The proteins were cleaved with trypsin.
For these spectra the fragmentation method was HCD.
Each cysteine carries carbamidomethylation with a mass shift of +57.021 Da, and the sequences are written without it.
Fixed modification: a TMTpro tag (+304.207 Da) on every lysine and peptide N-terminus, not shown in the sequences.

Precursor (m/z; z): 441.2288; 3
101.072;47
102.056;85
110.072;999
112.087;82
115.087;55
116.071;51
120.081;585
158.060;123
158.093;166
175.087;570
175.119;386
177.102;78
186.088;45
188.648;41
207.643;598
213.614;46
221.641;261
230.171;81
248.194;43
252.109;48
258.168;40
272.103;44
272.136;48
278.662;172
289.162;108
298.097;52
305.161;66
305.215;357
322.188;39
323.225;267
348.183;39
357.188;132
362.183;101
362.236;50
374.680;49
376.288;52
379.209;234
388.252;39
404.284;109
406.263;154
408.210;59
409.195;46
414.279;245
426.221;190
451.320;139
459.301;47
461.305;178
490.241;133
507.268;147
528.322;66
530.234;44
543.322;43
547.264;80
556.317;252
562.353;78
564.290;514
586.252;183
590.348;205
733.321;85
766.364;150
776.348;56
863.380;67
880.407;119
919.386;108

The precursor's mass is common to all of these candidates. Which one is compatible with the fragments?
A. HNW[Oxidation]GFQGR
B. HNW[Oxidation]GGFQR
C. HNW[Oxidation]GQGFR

HNW[Oxidation]GQGFR, option C.

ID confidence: 90%
Explained peaks: {"imm. Q": 101.072, "imm. H": 110.072, "imm. R-NH3": 112.087, "imm. F": 120.081, "y1-NH3": 158.093, "y1": 175.119, "int(GQ)": 186.088, "b1 2+": 221.641, "b2 2+": 278.662, "y2-NH3": 305.161, "whole tag": 305.215, "y2": 322.188, "y3-NH3": 362.183, "y3": 379.209, "b4 2+": 408.210, "a1": 414.279, "y4-NH3": 490.241, "y4": 507.268, "a2": 528.322, "y5-NH3": 547.264, "b2": 556.317, "y5": 564.290, "y6": 766.364, "y7-NH3": 863.380, "y7": 880.407}